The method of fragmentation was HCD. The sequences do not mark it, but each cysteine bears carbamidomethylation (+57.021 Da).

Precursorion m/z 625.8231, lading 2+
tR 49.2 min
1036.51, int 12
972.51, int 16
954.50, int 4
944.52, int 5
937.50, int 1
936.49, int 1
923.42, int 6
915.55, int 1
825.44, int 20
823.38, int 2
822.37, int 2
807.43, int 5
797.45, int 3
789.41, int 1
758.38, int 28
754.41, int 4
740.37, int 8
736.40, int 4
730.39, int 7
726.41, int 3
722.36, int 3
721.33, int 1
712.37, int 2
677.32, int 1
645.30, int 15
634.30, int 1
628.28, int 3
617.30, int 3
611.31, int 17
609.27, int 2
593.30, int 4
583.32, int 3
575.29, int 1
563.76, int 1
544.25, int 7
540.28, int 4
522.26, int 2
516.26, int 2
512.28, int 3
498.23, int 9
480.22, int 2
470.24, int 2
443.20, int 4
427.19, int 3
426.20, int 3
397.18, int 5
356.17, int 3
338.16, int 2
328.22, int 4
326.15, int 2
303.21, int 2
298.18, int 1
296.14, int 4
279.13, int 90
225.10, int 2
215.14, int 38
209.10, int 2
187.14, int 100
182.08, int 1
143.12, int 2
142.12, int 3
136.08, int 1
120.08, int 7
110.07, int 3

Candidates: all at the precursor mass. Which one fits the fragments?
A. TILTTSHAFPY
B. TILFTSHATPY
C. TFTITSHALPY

A, i.e. TILTTSHAFPY. The counts of b and y ions that match are 13 for A, 9 for B and 4 for C.

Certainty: 99%
Ions assigned: 110.07 immonium H; 120.08 immonium F; 136.08 immonium Y; 182.08 y1; 187.14 a2; 209.10 internal HA; 215.14 b2; 225.10 internal SH; 279.13 y2; 296.14 internal SHA; 326.15 internal TSH; 328.22 b3; 356.17 internal HAF; 397.18 internal TSHA; 426.20 y3; 427.19 internal TTSH; 443.20 internal SHAF; 634.30 y5; 721.33 y6; 726.41 a7; 736.40 b7-H2O; 754.41 b7; 797.45 a8; 807.43 b8-H2O; 822.37 y7; 823.38 y7 13C; 825.44 b8; 923.42 y8; 944.52 a9; 954.50 b9-H2O; 972.51 b9; 1036.51 y9